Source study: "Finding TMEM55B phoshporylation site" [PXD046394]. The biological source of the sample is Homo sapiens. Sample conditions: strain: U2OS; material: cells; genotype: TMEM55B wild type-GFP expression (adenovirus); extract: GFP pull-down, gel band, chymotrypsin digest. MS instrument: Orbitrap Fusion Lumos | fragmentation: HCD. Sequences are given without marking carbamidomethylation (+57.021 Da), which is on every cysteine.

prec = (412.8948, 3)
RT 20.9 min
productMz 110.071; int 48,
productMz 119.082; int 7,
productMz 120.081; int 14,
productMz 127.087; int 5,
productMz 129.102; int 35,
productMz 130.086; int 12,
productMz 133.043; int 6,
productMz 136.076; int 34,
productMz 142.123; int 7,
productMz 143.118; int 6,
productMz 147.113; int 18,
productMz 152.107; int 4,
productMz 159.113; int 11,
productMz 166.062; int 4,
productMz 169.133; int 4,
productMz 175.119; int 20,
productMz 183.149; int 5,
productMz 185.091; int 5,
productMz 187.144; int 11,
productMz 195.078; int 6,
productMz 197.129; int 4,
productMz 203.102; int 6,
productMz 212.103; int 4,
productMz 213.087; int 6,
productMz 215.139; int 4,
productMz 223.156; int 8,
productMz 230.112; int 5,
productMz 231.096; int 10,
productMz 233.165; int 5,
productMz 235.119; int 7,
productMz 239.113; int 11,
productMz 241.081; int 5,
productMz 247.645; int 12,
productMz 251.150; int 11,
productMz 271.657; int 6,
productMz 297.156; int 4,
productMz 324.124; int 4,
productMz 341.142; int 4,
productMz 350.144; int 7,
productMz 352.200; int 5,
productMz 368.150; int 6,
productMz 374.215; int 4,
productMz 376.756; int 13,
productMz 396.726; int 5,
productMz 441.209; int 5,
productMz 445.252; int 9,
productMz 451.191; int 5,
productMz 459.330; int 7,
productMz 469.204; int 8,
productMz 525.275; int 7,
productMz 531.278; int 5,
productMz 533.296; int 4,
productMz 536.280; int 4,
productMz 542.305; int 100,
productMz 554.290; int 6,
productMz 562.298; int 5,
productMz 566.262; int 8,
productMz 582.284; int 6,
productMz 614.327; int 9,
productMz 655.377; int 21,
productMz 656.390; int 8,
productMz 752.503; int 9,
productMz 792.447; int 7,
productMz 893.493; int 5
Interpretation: LTETHLPAQAR (secure, 99%)
Chemical formula: C53H89N17O17
Error: +0.3 ppm
Intensity explained: 40%
Bonds covered: 9 of 10
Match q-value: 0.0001
Order not shown by the fragments: Q9-A10
Annotated peaks: 175.119 (y1), 374.215 (y3), 445.252 (y4), 542.305 (y5), 271.657 (y5++), 792.447 (y7), 396.726 (y7++), 893.493 (y8), 562.298 (y10++), 215.139 (b2), 582.284 (b5), 525.275 (y5-NH3), 197.129 (b2-H2O), 187.144 (a2), 554.290 (a5), 297.156 (int. PAQ), 352.200 (int. THL), 469.204 (int. TETH), 110.071 (H immonium)